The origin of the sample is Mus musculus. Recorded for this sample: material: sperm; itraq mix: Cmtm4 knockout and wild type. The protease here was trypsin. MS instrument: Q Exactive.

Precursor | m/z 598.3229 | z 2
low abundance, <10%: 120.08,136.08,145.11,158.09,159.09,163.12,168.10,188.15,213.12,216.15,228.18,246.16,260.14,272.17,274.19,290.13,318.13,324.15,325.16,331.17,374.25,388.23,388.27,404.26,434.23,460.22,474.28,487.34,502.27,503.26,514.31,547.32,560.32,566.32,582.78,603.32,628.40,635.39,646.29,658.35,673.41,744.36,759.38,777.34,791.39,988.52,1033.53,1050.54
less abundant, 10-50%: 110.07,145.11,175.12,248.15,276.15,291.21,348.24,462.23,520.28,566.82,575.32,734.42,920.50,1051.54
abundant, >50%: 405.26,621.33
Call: (+144.10)-MWITN(+0.98)GGK(+144.10)
Match probability: 99%
Formula: C48[13C]6H86N12[15N]2O14S
Calculated monoisotopic mass: 1194.6311 Da
Precursor error: +0.2 ppm
Matched intensity: 63%
Bonds covered: 7 of 7
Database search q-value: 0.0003
Organism: Mus musculus
Order not fixed by the main ion series: none
Peak identities: y1 = 291.21, y2 = 348.24, y3 = 405.26, y4 = 520.28, y5 = 621.33, y6 = 734.42, y7 = 920.50, b1 = 276.15, b2 = 462.23, b3 = 575.32, b5 = 791.39, y1-NH3 = 274.19, y3-NH3 = 388.23, y4-H2O = 502.27, y4-NH3 = 503.26, y5-H2O = 603.32, b4-H2O = 658.35, a1 = 248.15, a2 = 434.23, a3 = 547.32, immonium W = 159.09, intact tag = 145.11